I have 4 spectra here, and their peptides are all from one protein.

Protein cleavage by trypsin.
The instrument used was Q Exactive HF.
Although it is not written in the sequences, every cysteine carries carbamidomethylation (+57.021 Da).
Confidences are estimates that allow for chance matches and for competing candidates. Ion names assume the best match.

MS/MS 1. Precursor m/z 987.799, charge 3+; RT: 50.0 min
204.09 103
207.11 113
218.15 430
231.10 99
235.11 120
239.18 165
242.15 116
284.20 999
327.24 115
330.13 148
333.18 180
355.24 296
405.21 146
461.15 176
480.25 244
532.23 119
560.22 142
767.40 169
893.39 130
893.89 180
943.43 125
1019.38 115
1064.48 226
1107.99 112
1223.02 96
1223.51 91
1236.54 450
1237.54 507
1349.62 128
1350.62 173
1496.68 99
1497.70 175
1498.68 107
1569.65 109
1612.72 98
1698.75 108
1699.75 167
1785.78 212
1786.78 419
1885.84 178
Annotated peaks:
- 207.11: internal-AY-CO
- 218.15: y2+
- 231.10: internal-TE
- 235.11: internal-AY
- 284.20: b3+
- 327.24: a4+
- 330.13: internal-DDV
- 333.18: y3+
- 355.24: b4+
- 461.15: internal-TEDD
- 480.25: y4+
- 767.40: y7+
- 893.39: y16++
- 893.89: y16++ M+1
- 1064.48: y9+
- 1236.54: y11+
- 1237.54: y11+ M+1
- 1349.62: y12+
- 1350.62: y12+ M+1
- 1496.68: y13+
- 1612.72: b15+
- 1698.75: y15+
- 1699.75: y15+ M+1
- 1785.78: y16+
- 1786.78: y16+ M+1
Sequence: GILAYTEDDVVSSDFIGDCHSSIFDAK (firm)

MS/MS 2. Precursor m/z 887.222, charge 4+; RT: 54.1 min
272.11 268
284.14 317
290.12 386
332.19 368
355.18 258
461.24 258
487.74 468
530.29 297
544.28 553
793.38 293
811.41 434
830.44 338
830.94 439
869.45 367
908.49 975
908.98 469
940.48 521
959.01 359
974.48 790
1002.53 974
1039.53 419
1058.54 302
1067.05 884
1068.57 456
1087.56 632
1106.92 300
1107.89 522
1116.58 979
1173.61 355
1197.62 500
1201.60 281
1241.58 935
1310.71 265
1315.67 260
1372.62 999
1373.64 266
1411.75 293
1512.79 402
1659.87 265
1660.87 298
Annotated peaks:
- 284.14: internal-PW
- 332.19: y4+
- 355.18: internal-PWA
- 461.24: y5+
- 830.44: y16++
- 830.94: y16++ M+1
- 869.45: y9+
- 908.49: y18++
- 940.48: y10+
- 959.01: y19++
- 1002.53: y20++
- 1058.54: y21-NH3++
- 1067.05: y21++
- 1068.57: y11+
- 1106.92: y32+++
- 1116.58: y22++
- 1173.61: a11+
- 1197.62: y12+
- 1201.60: b11+
- 1310.71: y13+
- 1411.75: y14+
- 1512.79: y15+
- 1659.87: y16+
- 1660.87: y16+ M+1
Sequence: NIPWAKAGAEYIVESTGVFTTIEKASAHLEGGAK (firm)

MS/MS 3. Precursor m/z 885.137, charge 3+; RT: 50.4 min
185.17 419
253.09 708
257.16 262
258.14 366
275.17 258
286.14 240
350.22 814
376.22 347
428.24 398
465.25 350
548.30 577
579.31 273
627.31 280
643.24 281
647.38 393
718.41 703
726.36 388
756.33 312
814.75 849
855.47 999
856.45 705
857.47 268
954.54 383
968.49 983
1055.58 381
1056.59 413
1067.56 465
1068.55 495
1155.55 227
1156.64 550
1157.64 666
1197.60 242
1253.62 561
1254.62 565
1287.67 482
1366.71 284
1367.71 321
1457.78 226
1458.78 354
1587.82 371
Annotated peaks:
- 185.17: a2+
- 253.09: internal-HD
- 257.16: y2-H2O+
- 258.14: y2-NH3+
- 275.17: y2+
- 286.14: internal-VEG
- 350.22: b3+
- 376.22: y3+
- 428.24: y8++
- 465.25: b4+
- 548.30: y5+
- 627.31: b11++
- 647.38: y6+
- 718.41: y7+
- 726.36: b6+
- 855.47: y8+
- 954.54: y9+
- 968.49: b8+
- 1055.58: y10+
- 1056.59: y10+ M+1
- 1067.56: b9+
- 1068.55: b9+ M+1
- 1156.64: y11+
- 1157.64: y11+ M+1
- 1253.62: b11+
- 1254.62: b11+ M+1
- 1287.67: y12+
- 1366.71: b12+
- 1367.71: b12+ M+1
- 1457.78: y14+
- 1458.78: y14+ M+1
Sequence: VIHDNFEIVEGLMTTVHAVTATQK (firm)

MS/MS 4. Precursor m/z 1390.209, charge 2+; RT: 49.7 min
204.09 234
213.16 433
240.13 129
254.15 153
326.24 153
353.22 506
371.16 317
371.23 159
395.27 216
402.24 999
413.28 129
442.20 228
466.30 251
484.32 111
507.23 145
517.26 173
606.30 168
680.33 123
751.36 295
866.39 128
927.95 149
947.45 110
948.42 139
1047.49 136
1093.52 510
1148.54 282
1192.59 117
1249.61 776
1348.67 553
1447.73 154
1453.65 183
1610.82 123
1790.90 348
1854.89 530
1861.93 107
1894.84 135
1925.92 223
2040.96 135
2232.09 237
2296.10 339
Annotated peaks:
- 213.16: b2+
- 326.24: b3+
- 371.16: internal-PSAD
- 395.27: b4-H2O+
- 402.24: y4+
- 413.28: b4+
- 442.20: internal-PSADA
- 466.30: b5-H2O+
- 484.32: b5+
- 507.23: internal-PM(ox)YV
- 517.26: y5+
- 606.30: internal-PM(ox)YVV
- 680.33: y6+
- 751.36: y7+
- 866.39: y8+
- 927.95: y17++
- 1047.49: y20-H2O++
- 1093.52: y10+
- 1148.54: y22++
- 1192.59: y11+
- 1249.61: y12+
- 1348.67: y13+
- 1447.73: y14+
- 1610.82: y15+
- 1790.90: y17-CH4SO+
- 1854.89: y17+
- 1861.93: y18-CH4SO+
- 1925.92: y18+
- 2040.96: y19+
- 2232.09: y22-CH4SO+
- 2296.10: y22+
Sequence: VIISAPSADAPM(ox)YVVGVNLDAYDPSAK (firm)

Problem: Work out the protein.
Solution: Glyceraldehyde-3-phosphate dehydrogenase (H8YU84, Locusta migratoria).

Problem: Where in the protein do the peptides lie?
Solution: NIPWAKAGAEYIVESTGVFTTIEKASAHLEGGAK (81-114), VIISAPSADAPMYVVGVNLDAYDPSAK (116-142), VIHDNFEIVEGLMTTVHAVTATQK (160-183), GILAYTEDDVVSSDFIGDCHSSIFDAK (269-295).

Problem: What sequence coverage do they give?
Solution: They cover 34% of the protein, 112 of its 332 residues.